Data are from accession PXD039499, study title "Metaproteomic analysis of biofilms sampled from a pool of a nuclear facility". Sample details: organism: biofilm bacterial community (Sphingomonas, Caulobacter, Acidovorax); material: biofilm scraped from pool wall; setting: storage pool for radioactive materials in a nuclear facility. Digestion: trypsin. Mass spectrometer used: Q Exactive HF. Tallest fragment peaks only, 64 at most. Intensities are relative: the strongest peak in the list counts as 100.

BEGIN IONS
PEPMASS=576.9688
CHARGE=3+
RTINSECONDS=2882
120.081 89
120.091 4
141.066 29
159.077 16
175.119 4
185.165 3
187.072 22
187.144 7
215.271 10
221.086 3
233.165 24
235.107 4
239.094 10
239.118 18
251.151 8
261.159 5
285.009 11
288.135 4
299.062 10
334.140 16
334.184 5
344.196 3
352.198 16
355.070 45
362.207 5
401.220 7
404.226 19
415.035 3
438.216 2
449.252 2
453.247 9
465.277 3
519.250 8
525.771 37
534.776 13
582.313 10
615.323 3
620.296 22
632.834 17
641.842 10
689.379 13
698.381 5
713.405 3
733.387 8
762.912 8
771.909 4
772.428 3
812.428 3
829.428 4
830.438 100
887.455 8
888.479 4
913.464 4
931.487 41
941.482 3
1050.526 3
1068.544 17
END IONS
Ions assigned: 830.438 [y7+]; 120.081 [imm. F]; 931.487 [y8+]; 525.771 [y9-H2O++]; 233.165 [internal-FI-CO]; 620.296 [y5+]; 187.072 [b2+]; 404.226 [y3+]; 1068.544 [y9+]; 632.834 [y11-H2O++]; 352.198 [internal-TLH]; 334.140 [b3+]; 159.077 [a2+]; 689.379 [y12-H2O++]; 534.776 [y9++]; 582.313 [y10-H2O++]; 641.842 [y11++]; 453.247 [internal-TLHT]; 251.151 [internal-LH]; 762.912 [y13-H2O++]; 733.387 [y6+]; 519.250 [y4+]; 261.159 [internal-FI]; 362.207 [internal-FIT]; 698.381 [y12++]; 771.909 [y13++]; 175.119 [y1+]; 913.464 [y8-H2O+]; 829.428 [y14++]; 812.428 [y7-H2O+]; 344.196 [internal-FIT-H2O]; 1050.526 [y9-H2O+]; 449.252 [internal-LHTP]
Proposed sequence: ADFITLHTPLTDQTR, probability 0.99
Modifications: none
Elemental formula: C76H121N21O25
Calculated mass: 1727.8842 Da
Mass error: +0.2 ppm
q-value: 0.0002
Neutral mass: 1727.885 Da